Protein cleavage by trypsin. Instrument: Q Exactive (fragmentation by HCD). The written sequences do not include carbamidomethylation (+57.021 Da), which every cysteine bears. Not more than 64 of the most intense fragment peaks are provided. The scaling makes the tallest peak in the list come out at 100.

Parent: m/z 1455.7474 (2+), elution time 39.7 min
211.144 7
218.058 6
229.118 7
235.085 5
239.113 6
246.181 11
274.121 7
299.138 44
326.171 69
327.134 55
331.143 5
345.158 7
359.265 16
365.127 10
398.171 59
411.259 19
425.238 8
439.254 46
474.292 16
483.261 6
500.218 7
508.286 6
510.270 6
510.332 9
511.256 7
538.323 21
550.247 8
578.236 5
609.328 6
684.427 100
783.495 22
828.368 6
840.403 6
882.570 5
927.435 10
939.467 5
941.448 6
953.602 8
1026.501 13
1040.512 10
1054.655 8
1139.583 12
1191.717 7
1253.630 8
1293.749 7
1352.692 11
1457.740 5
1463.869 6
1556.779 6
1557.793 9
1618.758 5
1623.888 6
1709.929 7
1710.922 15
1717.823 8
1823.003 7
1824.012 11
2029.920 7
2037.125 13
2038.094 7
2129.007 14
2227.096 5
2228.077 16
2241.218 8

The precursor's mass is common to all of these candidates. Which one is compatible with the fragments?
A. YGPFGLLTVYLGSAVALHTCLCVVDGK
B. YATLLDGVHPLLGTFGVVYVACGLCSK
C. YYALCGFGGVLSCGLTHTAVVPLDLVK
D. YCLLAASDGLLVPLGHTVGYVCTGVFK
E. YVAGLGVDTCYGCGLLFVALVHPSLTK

Best fit: C

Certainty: near certain, 99%
Explained peaks:
211.144,internal-PL
218.058,internal-CG
229.118,internal-LD
239.113,internal-TH
246.181,y_2
274.121,internal-LC
299.138,a_2
326.171,internal-PLD
327.134,b_2
331.143,internal-LCG
345.158,internal-ALC
359.265,y_3
365.127,internal-CGF
398.171,b_3
425.238,internal-VPLD
439.254,internal-PLDL
474.292,y_4
483.261,a_4
511.256,b_4
538.323,internal-PLDLV
684.427,y_6
783.495,y_7
882.570,y_8
953.602,y_9
1054.655,y_10
1191.717,y_11
1618.758,b_15
1709.929,y_16
1710.922,y_16 13C
1823.003,y_17
1824.012,y_17 13C
2227.096,b_21